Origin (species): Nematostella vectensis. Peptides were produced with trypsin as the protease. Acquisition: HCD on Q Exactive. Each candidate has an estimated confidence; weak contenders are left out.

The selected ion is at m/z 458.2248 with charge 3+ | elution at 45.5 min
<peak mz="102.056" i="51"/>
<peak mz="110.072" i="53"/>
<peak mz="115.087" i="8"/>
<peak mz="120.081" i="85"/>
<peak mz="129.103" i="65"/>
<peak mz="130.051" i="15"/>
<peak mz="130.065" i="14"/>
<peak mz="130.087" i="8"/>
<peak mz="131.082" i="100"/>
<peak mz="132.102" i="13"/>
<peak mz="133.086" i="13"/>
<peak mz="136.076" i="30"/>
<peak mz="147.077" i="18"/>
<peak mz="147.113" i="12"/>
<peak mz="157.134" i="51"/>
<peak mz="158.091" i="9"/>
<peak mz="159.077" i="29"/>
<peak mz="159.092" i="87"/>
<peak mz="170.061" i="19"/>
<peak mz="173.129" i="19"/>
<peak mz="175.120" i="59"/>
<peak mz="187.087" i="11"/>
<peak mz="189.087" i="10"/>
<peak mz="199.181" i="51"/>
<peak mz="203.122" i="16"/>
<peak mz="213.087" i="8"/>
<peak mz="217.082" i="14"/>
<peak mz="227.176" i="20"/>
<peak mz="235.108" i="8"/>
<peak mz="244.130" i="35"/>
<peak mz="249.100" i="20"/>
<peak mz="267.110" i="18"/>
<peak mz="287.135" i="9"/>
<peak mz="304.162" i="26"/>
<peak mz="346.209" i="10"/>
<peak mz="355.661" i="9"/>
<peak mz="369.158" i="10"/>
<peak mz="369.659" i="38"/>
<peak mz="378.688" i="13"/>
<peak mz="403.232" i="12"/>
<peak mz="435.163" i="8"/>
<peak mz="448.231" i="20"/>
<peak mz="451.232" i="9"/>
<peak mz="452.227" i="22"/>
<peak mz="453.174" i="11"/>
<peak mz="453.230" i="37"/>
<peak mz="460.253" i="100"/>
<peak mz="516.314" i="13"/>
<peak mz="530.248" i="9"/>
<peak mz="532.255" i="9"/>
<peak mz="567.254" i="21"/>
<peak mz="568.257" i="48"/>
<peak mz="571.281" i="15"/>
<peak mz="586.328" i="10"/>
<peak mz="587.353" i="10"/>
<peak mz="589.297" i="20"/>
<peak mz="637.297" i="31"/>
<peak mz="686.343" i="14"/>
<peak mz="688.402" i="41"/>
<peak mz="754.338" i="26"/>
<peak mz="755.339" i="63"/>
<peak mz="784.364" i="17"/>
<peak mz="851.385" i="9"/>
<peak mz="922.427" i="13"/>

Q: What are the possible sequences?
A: AIEHADFEGVER
Certainty: 0.99

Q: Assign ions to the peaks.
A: 175.12 -> y1 | 304.16 -> y2 | 403.23 -> y3 | 460.25 -> y4 | 589.30 -> y5 | 851.39 -> y7 | 922.43 -> y8 | 530.25 -> y9++ | 451.23 -> b4 | 637.30 -> b6 | 784.36 -> b7 | 158.09 -> y1-NH3 | 287.14 -> y2-NH3 | 571.28 -> y5-H2O | 157.13 -> a2 | 453.17 -> int. EHAD | 102.06 -> immonium E | 110.07 -> immonium H | 120.08 -> immonium F

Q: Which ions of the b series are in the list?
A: b4, b6 and b7.

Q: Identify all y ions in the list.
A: y1, y2, y3, y4, y5, y7, y8 and y9.

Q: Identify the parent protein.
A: T-complex protein 1 subunit beta (NEMVEDRAFT_v1g191440, A7SMT1), residues 309 to 320; number of other genes with the same peptide: 2.